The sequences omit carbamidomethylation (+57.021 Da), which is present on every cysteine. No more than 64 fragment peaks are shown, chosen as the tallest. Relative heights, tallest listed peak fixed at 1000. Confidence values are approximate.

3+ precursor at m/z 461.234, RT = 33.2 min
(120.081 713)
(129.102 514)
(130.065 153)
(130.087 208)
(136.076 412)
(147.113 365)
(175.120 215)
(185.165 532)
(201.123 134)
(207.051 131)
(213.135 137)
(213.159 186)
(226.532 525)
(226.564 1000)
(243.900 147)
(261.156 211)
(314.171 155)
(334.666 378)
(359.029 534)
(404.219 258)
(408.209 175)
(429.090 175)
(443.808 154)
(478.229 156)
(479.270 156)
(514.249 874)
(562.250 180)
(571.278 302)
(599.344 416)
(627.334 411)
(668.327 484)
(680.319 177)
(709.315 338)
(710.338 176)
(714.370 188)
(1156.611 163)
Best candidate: RGWGGLSPYSSSK, 0.99
Molecular formula: C61H92N18O19; Calculated monoisotopic mass: 1380.6786 Da; Backbone bonds with an ion: 6 of 12; Protein match: NAD-binding protein (FOMPIDRAFT_120251, S8FAK1); Location: 149-161; Neutral mass: 1380.680 Da; Residues the ladder does not order: R1-G5
Explained peaks: 129.102 [y1-H2O]; 130.087 [y1-NH3]; 136.076 [imm(Y)]; 147.113 [y1]; 314.171 [b6++]; 334.666 [y6++]; 408.209 [y4]; 514.249 [b5]; 571.278 [y5]; 599.344 [a6]; 627.334 [b6]; 668.327 [y6]; 714.370 [b7]

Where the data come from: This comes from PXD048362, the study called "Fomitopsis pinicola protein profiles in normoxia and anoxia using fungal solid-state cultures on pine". This one is from Fomitopsis pinicola. Protease for the digest: trypsin. The instrument was Orbitrap Exploris 480.